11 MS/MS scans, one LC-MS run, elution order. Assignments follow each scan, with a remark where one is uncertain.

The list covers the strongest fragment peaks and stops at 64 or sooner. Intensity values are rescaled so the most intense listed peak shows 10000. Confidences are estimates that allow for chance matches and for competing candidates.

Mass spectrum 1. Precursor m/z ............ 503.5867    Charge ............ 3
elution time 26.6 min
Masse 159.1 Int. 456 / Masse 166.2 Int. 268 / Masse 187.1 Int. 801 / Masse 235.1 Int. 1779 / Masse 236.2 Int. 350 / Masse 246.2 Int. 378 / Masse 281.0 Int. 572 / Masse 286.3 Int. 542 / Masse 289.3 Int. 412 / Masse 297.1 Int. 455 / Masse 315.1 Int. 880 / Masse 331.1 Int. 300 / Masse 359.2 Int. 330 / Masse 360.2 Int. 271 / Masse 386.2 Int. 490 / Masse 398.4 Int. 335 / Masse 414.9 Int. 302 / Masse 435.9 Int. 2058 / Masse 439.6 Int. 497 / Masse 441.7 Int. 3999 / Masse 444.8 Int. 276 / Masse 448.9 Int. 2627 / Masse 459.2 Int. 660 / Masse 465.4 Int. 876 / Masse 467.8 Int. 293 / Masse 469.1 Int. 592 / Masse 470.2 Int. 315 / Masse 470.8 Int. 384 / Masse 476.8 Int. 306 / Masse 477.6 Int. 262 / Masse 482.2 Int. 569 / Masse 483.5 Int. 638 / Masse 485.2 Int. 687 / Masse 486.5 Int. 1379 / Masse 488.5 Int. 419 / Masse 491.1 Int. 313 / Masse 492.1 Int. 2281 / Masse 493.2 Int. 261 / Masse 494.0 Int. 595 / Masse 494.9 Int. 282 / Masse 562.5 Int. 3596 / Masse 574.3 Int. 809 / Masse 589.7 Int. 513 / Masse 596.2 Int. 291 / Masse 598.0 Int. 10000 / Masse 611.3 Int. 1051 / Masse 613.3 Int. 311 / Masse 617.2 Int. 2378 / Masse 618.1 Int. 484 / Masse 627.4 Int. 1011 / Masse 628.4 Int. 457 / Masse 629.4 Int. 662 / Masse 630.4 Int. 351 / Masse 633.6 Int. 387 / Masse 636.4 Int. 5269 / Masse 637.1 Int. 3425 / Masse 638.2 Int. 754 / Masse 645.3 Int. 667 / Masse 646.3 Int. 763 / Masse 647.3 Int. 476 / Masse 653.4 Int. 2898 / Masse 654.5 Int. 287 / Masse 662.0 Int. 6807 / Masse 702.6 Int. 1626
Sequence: DAQANITNTNYKR 0.80; else something unlisted 0.20
Identified fragments: a2 = 159.1, b2 = 187.1, b3 = 315.1, b4 = 386.2, y11+++ = 441.7, y7++ = 448.9, b9++ or y12+++ = 465.4, y9++ = 562.5, y10++ = 598.0, b6 = 613.3, y11++ = 662.0

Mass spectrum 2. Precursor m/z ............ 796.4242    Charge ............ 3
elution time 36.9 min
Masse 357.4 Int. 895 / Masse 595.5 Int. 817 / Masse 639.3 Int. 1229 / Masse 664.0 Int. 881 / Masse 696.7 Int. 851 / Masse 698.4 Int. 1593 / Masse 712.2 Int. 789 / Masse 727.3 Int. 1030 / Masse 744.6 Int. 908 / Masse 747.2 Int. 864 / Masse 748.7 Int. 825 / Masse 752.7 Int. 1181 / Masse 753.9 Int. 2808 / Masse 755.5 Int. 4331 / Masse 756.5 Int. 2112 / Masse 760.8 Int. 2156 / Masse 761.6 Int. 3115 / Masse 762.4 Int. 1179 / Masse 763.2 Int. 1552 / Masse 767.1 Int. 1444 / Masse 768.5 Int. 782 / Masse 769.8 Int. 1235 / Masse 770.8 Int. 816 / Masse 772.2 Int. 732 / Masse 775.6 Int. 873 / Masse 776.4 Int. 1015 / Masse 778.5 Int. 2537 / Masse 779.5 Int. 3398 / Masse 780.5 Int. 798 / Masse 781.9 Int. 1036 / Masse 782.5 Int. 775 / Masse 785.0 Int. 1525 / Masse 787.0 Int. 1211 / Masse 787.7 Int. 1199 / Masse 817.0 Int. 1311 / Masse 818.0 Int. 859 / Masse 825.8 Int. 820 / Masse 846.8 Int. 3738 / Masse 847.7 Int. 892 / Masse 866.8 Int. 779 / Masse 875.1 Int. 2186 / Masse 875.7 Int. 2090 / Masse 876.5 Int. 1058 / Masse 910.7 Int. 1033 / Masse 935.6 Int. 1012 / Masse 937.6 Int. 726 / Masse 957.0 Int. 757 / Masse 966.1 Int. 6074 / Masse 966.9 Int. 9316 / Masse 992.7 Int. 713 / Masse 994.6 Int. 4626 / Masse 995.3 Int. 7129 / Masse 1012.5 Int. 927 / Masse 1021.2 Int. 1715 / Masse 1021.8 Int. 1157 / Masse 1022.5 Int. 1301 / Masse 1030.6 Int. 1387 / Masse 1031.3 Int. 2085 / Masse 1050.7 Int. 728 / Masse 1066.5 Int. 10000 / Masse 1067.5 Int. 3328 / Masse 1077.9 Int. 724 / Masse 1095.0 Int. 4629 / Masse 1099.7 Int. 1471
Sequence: AK[Carbamidomethyl]AEPAAPQAPAKSQEPPVDLSK 0.30; else AKAEPAAPQAPAK[Carbamidomethyl]SQEPPVDLSK 0.20; else [Carbamidomethyl]-AKAEPAAPQAPAKSQEPPVDLSK 0.15; else something unlisted 0.35
Identified fragments for the leading candidate: y13++ = 698.4, b15++ = 752.7, y7 = 755.5, y7 13C = 756.5, b8-NH3 = 776.4, b16++ = 817.0, y16++ = 846.8, y19-H2O++ = 957.0, y19++ = 966.1, b10 = 992.7, y9 = 1012.5, b20++ = 1021.2, y20++ = 1030.6, y21++ = 1066.5, b21++ = 1077.9, y10 = 1099.7

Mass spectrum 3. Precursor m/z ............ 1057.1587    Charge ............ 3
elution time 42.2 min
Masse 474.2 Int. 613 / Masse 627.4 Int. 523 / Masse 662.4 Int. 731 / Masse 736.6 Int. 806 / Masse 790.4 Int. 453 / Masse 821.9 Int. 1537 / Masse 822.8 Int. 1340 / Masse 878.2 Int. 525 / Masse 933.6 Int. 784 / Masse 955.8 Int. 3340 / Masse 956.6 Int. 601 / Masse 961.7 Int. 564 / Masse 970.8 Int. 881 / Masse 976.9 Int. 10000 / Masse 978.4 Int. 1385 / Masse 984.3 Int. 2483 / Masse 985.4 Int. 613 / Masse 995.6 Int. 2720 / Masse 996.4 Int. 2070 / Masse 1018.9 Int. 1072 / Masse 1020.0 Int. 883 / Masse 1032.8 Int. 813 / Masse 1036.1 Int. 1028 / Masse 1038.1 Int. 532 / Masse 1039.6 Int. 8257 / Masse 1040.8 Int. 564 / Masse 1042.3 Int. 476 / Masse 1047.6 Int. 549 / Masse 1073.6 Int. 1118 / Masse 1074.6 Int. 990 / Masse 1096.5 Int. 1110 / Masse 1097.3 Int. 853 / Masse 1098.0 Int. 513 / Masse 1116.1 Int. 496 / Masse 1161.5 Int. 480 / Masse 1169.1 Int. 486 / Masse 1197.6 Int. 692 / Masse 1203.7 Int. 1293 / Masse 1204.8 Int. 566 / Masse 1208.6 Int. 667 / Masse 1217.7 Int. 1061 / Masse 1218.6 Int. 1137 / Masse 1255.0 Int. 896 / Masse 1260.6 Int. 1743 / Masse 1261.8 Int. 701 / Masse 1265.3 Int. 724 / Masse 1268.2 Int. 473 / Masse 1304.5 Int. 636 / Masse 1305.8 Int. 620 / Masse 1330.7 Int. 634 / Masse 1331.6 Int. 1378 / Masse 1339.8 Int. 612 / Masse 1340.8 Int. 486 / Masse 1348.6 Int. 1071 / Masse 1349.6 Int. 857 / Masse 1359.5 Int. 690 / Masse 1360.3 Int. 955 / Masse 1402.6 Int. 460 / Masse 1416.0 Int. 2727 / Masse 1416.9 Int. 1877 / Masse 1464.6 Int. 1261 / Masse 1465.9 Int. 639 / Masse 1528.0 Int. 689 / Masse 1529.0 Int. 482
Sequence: GGAGPP[Oxidation]GPEGGKGPAGPP[Oxidation]GP[Oxidation]PGASGSP[Oxidation]GLQGMP[Oxidation]GER 0.15; else GGAGPP[Oxidation]GPEGGKGPAGP[Oxidation]PGPP[Oxidation]GASGSP[Oxidation]GLQGMP[Oxidation]GER 0.15; else something unlisted 0.70
Identified fragments for the leading candidate: y4 = 474.2, y6 = 662.4, y7 = 790.4, y17++ = 821.9, b23++ = 933.6, y20++ = 955.8, b24++ or y32+++ = 976.9, y21++ = 984.3, y33+++ = 995.6, y10 = 1073.6, y24++ or b27-H2O++ = 1096.5, b15 = 1203.7, b15 13C = 1204.8, y27-H2O++ = 1208.6, y12 = 1217.7, b30++ = 1255.0, b16 = 1260.6, b16 13C = 1261.8, y13 = 1304.5, y29++ = 1330.7, b32++ = 1348.6, y31++ = 1416.0, y32++ = 1464.6

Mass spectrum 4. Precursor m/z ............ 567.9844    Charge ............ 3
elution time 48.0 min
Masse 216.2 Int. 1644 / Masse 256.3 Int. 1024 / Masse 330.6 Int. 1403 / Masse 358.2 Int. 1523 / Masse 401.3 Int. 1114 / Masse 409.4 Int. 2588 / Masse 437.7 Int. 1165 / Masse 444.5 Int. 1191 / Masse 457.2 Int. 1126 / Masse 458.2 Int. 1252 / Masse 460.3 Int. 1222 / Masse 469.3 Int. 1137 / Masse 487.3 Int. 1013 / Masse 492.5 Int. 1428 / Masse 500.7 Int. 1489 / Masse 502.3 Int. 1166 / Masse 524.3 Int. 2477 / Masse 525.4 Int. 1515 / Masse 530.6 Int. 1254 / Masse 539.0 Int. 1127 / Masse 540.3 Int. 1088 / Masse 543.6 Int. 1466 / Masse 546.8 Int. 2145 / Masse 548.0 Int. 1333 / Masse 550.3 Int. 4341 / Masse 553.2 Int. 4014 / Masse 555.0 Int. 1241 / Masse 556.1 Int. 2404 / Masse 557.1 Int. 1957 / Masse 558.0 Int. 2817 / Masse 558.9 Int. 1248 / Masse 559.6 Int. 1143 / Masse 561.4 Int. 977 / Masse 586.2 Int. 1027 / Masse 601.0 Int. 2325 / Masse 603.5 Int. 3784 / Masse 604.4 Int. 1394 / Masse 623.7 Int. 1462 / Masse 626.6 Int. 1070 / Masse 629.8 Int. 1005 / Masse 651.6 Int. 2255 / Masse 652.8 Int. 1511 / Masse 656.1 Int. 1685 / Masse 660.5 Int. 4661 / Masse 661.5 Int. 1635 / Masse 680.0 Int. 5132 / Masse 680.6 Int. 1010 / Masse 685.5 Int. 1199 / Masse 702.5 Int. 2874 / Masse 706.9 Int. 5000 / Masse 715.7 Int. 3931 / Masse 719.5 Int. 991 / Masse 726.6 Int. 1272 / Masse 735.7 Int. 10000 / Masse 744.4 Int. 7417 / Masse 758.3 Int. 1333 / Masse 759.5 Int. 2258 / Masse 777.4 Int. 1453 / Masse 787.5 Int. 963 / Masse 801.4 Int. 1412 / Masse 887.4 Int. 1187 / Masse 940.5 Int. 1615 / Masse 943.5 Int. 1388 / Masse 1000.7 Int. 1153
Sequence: SKQLED[Carbamidomethyl]ELVSLQKK 0.45; else SKQLE[Carbamidomethyl]DELVSLQKK 0.10; else SKQLEDE[Carbamidomethyl]LVSLQKK 0.10; else something unlisted 0.35
Identified fragments for the leading candidate: b2 = 216.2, b7++ = 444.5, b4 = 457.2, b8++ = 500.7, b9++ = 550.3, y5 = 603.5, y5 13C = 604.4, y10++ = 623.7, y11++ = 680.0, y6-NH3 = 685.5, y6 = 702.5, y12++ = 744.4, b7 = 887.4

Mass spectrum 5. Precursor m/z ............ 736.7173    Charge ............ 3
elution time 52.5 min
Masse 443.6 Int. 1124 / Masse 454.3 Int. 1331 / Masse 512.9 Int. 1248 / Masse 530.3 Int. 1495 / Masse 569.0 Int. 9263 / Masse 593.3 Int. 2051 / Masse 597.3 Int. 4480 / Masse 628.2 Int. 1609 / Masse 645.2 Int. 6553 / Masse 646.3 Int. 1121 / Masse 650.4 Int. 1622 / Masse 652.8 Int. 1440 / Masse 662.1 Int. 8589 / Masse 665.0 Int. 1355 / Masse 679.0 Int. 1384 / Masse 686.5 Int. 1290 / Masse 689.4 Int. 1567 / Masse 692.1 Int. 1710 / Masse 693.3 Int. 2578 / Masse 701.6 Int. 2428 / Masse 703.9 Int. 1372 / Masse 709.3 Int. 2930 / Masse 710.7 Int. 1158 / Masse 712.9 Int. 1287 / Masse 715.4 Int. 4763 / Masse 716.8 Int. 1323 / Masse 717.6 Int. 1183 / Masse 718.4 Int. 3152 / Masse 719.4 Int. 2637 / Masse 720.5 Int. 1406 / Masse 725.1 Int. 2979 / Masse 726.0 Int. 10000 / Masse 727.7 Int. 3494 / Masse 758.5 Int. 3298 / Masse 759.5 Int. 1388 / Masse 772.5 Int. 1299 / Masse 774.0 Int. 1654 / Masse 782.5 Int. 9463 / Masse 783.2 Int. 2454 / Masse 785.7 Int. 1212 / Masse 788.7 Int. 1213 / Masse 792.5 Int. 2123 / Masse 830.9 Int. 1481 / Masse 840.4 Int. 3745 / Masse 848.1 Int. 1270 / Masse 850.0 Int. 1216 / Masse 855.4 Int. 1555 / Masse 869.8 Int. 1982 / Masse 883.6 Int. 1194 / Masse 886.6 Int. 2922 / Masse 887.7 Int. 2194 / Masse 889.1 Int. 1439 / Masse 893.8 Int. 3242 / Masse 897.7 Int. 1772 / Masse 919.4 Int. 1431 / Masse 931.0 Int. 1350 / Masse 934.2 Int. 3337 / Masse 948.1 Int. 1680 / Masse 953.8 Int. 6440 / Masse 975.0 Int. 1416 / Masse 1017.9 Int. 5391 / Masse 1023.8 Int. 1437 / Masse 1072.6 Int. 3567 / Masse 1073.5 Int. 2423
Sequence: [Carbamyl]-KKHADTVAELGEQIDNLQR 0.35; else K[Carbamyl]KHADTVAELGEQIDNLQR 0.30; else KK[Carbamyl]HADTVAELGEQIDNLQR 0.20; else something unlisted 0.15
Identified fragments for the leading candidate: y4 = 530.3, b10++ = 569.0, y10++ = 593.3, b11++ = 597.3, y5 = 645.2, y5 13C = 646.3, b12++ = 662.1, y12++ = 693.3, b13++ = 726.0, y6 = 758.5, y6 13C = 759.5, b14++ = 782.5, b15++ = 840.4, y7 or y16++ = 886.6, b17++ = 953.8, b18++ = 1017.9, y9 = 1072.6, y9 13C = 1073.5

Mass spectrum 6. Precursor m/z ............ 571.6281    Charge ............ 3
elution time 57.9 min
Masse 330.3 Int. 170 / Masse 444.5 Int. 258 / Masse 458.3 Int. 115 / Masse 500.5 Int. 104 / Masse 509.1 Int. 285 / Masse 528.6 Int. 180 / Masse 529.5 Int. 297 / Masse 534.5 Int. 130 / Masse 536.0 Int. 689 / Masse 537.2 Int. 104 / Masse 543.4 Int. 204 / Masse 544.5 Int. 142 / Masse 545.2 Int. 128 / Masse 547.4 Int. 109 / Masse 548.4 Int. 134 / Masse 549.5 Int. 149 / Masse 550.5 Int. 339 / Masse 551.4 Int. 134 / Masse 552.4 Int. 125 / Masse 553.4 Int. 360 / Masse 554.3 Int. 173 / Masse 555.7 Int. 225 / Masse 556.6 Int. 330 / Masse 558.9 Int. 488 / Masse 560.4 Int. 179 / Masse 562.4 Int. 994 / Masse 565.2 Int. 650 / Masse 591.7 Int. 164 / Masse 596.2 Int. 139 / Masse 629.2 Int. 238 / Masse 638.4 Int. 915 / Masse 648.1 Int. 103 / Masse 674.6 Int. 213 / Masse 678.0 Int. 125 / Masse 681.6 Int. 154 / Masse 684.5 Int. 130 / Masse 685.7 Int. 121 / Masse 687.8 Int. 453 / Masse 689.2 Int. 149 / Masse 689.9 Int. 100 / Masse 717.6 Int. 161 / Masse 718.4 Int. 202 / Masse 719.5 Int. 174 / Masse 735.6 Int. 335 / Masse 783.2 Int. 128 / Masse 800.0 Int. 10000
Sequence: not identified

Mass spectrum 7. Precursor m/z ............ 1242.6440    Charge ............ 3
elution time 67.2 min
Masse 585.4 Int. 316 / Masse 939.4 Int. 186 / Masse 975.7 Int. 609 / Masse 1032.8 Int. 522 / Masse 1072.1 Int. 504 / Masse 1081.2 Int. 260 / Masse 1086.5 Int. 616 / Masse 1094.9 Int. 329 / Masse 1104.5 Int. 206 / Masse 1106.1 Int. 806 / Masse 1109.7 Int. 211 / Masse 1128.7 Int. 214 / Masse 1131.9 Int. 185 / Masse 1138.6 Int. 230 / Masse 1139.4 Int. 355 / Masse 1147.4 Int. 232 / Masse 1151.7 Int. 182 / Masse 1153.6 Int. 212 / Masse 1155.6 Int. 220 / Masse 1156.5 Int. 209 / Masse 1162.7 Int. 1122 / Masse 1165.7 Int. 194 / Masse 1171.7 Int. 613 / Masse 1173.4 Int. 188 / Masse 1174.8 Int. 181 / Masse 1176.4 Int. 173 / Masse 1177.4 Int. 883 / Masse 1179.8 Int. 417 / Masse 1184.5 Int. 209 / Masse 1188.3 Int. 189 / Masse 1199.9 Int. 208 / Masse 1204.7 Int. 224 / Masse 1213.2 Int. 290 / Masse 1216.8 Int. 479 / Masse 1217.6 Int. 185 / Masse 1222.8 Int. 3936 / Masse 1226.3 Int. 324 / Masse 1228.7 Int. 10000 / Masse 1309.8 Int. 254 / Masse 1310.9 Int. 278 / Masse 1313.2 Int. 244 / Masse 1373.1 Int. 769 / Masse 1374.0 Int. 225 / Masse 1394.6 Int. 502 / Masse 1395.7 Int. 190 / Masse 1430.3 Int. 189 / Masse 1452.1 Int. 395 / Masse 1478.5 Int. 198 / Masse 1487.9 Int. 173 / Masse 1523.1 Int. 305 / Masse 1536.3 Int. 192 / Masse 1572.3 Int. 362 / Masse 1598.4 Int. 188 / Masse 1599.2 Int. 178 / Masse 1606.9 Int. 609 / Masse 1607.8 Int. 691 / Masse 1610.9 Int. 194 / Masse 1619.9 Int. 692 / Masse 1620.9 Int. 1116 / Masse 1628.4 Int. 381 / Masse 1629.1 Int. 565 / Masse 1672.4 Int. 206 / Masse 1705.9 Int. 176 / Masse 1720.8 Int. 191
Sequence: VVANSPANADYQERFN[Deamidated]PSVLKDSALSTHKPIEVK 0.20; else VVANSPANADYQ[Deamidated]ERFNPSVLKDSALSTHKPIEVK 0.10; else VVANSPANADYQER[Deamidated]FNPSVLKDSALSTHKPIEVK 0.10; else something unlisted 0.60
Identified fragments for the leading candidate: y5 = 585.4, y19++ = 1032.8, y20++ = 1106.1, y11-H2O = 1204.7, y11 = 1222.8, y12 = 1309.8, y25++ = 1452.1, y29++ = 1628.4

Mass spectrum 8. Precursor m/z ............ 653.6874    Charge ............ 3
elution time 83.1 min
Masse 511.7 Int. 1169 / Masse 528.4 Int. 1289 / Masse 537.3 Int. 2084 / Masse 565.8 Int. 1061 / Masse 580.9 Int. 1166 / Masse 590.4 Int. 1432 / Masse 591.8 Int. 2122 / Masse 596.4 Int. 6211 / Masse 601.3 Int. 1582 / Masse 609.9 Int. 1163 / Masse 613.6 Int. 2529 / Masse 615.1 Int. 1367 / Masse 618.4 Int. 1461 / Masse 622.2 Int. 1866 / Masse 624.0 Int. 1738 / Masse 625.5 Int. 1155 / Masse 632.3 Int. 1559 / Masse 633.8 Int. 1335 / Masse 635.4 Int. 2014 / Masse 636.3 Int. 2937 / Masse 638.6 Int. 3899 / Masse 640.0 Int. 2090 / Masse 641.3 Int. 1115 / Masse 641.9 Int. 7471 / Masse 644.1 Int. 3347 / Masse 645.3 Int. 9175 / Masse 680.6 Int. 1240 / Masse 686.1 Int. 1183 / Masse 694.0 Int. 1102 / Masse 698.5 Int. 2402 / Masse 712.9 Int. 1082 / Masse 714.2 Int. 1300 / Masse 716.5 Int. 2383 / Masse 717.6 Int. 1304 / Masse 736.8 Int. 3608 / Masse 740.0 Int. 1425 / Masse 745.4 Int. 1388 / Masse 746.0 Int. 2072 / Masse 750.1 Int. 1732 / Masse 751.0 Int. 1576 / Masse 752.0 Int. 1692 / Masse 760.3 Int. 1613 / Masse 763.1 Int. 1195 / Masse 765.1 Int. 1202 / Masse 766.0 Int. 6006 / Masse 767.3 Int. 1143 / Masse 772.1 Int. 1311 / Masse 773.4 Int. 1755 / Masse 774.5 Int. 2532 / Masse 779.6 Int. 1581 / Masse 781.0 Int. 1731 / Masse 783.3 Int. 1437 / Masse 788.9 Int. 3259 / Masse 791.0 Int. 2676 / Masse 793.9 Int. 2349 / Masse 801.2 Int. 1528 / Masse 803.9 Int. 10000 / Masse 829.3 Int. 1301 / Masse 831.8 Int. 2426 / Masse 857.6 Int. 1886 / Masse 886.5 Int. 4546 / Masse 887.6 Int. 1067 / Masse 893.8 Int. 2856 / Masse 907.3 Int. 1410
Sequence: [Carbamidomethyl]-VKNLTEEMAGLDEIIVK 0.35; else VK[Carbamidomethyl]NLTEEMAGLDEIIVK 0.20; else VKNLTEEM[Carbamidomethyl]AGLDEIIVK 0.10; else VKNLTEE[Carbamidomethyl]MAGLDEIIVK 0.05; else something unlisted 0.30
Identified fragments for the leading candidate: b9++ = 537.3, b10++ = 565.8, y5 = 601.3, y6 = 716.5, y6 13C = 717.6, y14++ = 781.0, b14++ = 801.2, b15++ = 857.6, y8 = 886.5, y8 13C = 887.6, b16++ = 907.3

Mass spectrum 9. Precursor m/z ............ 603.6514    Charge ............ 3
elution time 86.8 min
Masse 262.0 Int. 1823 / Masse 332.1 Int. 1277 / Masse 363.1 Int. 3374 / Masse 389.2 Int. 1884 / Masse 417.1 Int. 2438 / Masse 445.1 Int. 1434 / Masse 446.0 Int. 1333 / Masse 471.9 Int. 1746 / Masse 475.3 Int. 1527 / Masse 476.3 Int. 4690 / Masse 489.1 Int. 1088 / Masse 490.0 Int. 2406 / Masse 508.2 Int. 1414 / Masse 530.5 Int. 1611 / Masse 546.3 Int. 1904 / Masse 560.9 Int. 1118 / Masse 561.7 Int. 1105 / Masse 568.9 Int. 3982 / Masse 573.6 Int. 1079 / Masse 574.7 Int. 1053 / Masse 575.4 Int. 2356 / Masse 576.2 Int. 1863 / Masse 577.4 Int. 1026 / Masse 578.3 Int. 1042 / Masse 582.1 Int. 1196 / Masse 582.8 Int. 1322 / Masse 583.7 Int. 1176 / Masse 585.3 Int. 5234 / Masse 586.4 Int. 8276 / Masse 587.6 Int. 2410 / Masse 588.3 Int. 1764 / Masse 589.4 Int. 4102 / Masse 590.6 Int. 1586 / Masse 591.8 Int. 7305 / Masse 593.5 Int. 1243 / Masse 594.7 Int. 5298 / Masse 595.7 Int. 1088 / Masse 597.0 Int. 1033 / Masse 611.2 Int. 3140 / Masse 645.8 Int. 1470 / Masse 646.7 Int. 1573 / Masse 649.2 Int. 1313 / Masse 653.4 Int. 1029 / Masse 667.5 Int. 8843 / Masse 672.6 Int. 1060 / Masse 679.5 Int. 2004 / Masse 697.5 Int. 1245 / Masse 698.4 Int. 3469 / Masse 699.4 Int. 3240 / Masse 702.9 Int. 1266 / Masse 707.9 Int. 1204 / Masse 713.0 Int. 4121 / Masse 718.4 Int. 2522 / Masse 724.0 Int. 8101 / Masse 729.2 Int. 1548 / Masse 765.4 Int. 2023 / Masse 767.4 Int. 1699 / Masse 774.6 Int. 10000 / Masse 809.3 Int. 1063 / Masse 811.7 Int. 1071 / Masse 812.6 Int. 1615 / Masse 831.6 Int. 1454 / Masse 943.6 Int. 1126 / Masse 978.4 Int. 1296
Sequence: [Carbamidomethyl]-GFGSDKESILELITSR 0.55; else GFGSDK[Carbamidomethyl]ESILELITSR 0.10; else something unlisted 0.35
Identified fragments for the leading candidate: b2 or y2 = 262.0, y3 = 363.1, y4 = 476.3, b9++ = 490.0, b10++ = 546.3, y5 = 589.4, b11++ = 611.2, b6 = 649.2, b12++ = 667.5, y6 = 718.4, b13++ = 724.0, y14++ or b14++ = 774.6, y7 = 831.6, b9 = 978.4

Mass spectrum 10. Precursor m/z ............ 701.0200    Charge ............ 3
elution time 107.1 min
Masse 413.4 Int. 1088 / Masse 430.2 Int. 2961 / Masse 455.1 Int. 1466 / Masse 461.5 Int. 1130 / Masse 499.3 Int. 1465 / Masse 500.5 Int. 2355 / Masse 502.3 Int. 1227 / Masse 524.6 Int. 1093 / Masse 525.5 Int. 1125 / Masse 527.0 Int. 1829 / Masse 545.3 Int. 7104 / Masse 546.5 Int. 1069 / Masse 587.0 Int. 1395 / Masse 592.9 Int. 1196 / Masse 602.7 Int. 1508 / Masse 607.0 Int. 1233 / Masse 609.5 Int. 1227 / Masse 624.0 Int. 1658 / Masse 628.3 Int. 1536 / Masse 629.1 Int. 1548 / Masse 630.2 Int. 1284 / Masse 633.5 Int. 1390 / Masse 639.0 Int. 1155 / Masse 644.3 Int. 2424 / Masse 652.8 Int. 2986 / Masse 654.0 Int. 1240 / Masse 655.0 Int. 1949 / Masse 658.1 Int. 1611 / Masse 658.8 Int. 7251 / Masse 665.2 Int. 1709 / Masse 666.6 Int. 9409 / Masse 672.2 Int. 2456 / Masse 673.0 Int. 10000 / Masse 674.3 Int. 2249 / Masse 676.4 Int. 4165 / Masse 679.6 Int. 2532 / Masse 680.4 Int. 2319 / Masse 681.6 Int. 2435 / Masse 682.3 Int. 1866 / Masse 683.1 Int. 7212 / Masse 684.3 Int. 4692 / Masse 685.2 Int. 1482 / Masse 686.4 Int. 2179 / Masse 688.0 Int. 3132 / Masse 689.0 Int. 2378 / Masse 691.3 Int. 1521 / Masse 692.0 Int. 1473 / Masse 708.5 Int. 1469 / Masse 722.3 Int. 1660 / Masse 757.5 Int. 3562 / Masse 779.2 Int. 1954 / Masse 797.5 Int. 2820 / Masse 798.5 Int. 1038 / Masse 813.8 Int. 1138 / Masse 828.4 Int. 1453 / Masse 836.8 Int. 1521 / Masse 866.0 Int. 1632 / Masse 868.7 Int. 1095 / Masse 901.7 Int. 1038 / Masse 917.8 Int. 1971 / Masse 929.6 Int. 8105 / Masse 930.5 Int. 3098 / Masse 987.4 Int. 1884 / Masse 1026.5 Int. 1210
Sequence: GADPEDVITGAFK[Carbamyl]VLDPEGK 0.90
Identified fragments: y4 = 430.2, y5 = 545.3, y11++ = 602.7, b13++ = 673.0, b14++ = 722.3, y7 = 757.5, b8 = 797.5, b8 13C = 798.5, y17++ = 929.6, y18++ = 987.4, b11 = 1026.5

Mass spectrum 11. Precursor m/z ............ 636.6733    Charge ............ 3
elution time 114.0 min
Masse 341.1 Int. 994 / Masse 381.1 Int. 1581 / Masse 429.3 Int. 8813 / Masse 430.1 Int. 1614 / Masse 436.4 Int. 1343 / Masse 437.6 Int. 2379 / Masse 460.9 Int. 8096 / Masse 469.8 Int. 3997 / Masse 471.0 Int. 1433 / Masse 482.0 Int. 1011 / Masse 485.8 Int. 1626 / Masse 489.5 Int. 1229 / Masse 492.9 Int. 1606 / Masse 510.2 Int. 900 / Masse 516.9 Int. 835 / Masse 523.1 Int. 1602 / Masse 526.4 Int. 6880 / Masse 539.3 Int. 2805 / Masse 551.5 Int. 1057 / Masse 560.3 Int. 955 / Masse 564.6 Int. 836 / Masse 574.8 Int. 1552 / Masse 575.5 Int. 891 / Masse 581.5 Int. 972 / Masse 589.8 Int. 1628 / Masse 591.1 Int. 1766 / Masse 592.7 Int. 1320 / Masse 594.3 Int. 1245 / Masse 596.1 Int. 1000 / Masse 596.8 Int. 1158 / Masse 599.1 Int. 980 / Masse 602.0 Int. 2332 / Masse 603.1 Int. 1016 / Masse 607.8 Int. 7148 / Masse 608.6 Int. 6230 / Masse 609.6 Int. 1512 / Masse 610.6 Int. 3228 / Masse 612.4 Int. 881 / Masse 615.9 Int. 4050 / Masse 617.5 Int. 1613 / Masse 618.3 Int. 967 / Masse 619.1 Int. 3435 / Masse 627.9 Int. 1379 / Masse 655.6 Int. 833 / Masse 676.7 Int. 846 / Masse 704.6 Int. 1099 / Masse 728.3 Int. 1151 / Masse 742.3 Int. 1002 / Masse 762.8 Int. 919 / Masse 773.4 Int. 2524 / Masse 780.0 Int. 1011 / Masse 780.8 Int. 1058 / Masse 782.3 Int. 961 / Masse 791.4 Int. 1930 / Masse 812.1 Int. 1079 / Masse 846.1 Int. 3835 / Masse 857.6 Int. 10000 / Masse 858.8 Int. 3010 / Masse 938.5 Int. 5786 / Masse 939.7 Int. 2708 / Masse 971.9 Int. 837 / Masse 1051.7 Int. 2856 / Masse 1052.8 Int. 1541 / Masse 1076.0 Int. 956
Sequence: [Carbamyl]-RVDFETFLPMLQAVAK 0.35; else something unlisted 0.65
Identified fragments: y8++ = 429.3, b7++ = 469.8, y9++ = 485.8, b8++ = 526.4, b9++ = 574.8, b6-H2O = 773.4, b6 = 791.4, b14++ = 846.1, y8 = 857.6, y8 13C = 858.8, b7 = 938.5, b7 13C = 939.7, b8 = 1051.7, b8 13C = 1052.8

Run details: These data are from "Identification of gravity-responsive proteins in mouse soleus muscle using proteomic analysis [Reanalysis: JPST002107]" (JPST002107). The sample was sourced from Mus musculus. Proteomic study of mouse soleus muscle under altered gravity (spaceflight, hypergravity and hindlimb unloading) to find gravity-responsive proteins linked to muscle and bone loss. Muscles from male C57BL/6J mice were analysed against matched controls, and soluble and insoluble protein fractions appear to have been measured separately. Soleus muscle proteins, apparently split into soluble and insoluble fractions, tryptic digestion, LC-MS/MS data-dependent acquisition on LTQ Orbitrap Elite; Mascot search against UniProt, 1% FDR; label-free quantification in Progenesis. Sample details: strain: C57BL/6J; material: soleus muscle; treatment: hypergravity. The proteins were cleaved with trypsin. The measurements were made on LTQ Orbitrap Elite. Fragment m/z values are accurate only to about 0.5.